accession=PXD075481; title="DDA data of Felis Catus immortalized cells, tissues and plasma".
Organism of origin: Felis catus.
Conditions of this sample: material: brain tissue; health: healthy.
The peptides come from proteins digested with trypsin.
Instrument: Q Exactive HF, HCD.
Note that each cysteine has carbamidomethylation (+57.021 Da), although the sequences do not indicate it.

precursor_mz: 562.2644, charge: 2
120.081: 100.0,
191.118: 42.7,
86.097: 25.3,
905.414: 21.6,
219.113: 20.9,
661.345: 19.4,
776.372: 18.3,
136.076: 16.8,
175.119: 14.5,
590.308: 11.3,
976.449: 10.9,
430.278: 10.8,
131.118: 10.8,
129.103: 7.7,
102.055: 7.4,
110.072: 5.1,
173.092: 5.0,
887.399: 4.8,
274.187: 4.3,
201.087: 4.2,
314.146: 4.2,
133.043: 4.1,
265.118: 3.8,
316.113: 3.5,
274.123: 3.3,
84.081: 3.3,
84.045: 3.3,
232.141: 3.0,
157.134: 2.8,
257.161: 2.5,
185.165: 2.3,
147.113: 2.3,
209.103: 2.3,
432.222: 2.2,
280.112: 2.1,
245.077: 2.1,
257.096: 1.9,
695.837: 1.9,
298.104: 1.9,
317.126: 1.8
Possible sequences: {"FAEDACGVVR": "99%"}
Theoretical neutral mass: 1122.5128 Da | Precursor mass error: +1.3 ppm | Share of listed intensity explained: 76% | Cleavages seen: 8 of 9 | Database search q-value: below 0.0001 | Protein's organism: Felis catus | Measured neutral mass: 1122.514 Da | Stretches of unproven order: G7-V8
Labelled peaks: 120.081 F immonium; 191.118 a2; 905.414 y8; 219.113 b2; 661.345 y6; 776.372 y7; 175.119 y1; 590.308 y5; 976.449 y9; 430.278 y4; 102.055 E immonium; 173.092 AE-CO internal; 887.399 y8-H2O; 274.187 y2; 201.087 AE internal; 133.043 C(cam) immonium; 316.113 AED internal; 84.045 E-H2O immonium; 257.161 y2-NH3; 245.077 ED internal; 298.104 AED-H2O internal; 317.126 CGV internal